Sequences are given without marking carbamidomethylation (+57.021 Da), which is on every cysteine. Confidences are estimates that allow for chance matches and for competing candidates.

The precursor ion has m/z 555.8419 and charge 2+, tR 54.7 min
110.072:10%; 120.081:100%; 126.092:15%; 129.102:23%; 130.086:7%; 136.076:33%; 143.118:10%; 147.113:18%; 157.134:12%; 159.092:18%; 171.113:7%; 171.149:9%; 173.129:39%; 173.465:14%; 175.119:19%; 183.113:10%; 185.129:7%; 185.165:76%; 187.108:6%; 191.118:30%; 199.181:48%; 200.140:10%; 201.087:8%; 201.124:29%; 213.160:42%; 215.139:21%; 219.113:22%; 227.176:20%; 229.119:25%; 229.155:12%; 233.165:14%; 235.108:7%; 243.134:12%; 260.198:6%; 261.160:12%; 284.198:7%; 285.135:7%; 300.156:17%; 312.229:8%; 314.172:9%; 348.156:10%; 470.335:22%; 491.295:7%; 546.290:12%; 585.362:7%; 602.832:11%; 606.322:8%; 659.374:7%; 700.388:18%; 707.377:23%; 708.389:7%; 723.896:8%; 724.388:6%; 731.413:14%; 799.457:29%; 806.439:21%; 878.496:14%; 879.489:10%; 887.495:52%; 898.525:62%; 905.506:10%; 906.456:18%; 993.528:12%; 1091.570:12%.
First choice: VIVVDDPLLK (confident)
PTMs: none
Calculated mass: 1109.6696 Da
Error: -0.3 ppm
Bond coverage: 7 of 9
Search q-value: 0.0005
Neutral mass: 1109.669 Da
Order not shown by the fragments: V1-I2, P7-L8
Assigned peaks: 129.102 = y1-H2O, 130.086 = y1-NH3, 147.113 = y1, 185.165 = a2, 213.160 = b2, 260.198 = y2, 312.229 = b3, 314.172 = int VVD, 470.335 = y4, 585.362 = y5, 700.388 = y6, 799.457 = y7, 898.525 = y8

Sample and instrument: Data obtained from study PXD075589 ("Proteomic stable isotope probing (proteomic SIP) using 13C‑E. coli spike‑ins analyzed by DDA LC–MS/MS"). Recorded for this sample: organism: mouse gut microbiome with Escherichia coli spike-in; material: feces peptides spiked with E. coli peptides; treatment: 13C-labeled E. coli peptide spike-in; dose: 2 atom% 13C. Digestion enzyme: trypsin. MS/MS on Orbitrap Fusion, fragmentation by HCD.